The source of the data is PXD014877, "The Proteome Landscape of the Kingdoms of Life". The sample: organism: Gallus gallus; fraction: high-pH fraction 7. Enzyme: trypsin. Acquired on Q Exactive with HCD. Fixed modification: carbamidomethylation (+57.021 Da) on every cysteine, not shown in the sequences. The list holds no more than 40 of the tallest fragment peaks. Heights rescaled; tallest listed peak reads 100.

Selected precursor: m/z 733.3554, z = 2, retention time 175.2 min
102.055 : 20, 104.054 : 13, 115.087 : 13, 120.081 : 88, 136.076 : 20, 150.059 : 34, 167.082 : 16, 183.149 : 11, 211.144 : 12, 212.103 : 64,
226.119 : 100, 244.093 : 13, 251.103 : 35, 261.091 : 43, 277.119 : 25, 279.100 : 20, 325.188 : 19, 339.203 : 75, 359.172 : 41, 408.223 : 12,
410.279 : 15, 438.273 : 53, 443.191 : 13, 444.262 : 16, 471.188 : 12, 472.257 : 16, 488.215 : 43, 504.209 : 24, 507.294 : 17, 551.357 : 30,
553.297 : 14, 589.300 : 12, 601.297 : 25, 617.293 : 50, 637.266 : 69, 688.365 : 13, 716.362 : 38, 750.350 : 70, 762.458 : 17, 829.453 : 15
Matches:
* DYPQLVLPNFEM [99%]
PTMs: none | Chemical formula: C68H100N14O20S | Precursor mass error: +0.2 ppm | Bond coverage: 6 of 11 | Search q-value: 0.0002 | Source protein: Exportin-5 (XPO5, F1NBL6) | Location: 615-626 | Observed mass: 1464.696 Da | Residues whose order the peaks leave open: D1-Y2, P3-Q4, P8-E11
Fragment matches: immonium E (102.055); immonium M (104.054); immonium F (120.081); immonium Y (136.076); y1 (150.059); internal LP-28 (183.149); internal LP (211.144); internal PN (212.103); internal PQ (226.119); a2 (251.103); b2-18 (261.091); internal FE (277.119); b2 (279.100); internal LPN (325.188); internal PQL (339.203); internal PNF (359.172); internal PQLV (438.273); internal LPNF (472.257); internal PNFE (488.215); b4 (504.209); internal PQLVL (551.357); a5 (589.300); b5 (617.293); y5 (637.266); a6 (688.365); b6 (716.362); y6 (750.350); b7 (829.453)